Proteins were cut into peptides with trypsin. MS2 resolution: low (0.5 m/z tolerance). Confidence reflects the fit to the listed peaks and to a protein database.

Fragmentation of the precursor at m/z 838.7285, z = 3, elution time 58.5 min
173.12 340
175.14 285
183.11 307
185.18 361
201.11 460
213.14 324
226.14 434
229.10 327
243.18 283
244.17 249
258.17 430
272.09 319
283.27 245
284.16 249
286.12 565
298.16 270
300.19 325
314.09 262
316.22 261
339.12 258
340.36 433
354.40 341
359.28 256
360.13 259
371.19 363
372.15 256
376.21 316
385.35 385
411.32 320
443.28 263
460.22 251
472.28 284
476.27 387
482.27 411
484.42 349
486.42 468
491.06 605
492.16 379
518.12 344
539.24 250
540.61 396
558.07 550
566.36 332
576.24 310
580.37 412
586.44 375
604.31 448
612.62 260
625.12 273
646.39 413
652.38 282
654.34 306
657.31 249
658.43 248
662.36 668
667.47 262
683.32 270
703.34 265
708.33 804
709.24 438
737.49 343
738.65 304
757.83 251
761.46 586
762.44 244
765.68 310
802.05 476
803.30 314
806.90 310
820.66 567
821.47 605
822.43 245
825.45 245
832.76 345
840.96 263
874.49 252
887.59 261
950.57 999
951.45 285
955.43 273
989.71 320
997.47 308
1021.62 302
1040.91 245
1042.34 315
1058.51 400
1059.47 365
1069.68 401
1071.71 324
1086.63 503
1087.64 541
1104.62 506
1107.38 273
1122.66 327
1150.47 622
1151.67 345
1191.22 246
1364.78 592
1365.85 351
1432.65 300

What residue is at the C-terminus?
Lysine, symbol K.

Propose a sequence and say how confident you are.
RDFM[+15.9949]AALEAEPYDDIVGETVEK
Estimated probability: 99%

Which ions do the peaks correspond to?
476.27 = y4+, 662.36 = y6+, 761.46 = y7+, 874.49 = y8+, 989.71 = y9+, 1104.62 = y10+, 1364.78 = y12+, 683.32 = y12++, 566.36 = b4+, 708.33 = b6+, 821.47 = b7+, 411.32 = b7++, 950.57 = b8+, 1021.62 = b9+, 955.43 = b17++, 832.76 = prec-H2O+++, 709.24 = b6+ iso1, 762.44 = y7+ iso1, 822.43 = b7+ iso1, 951.45 = b8+ iso1, 1365.85 = y12+ iso1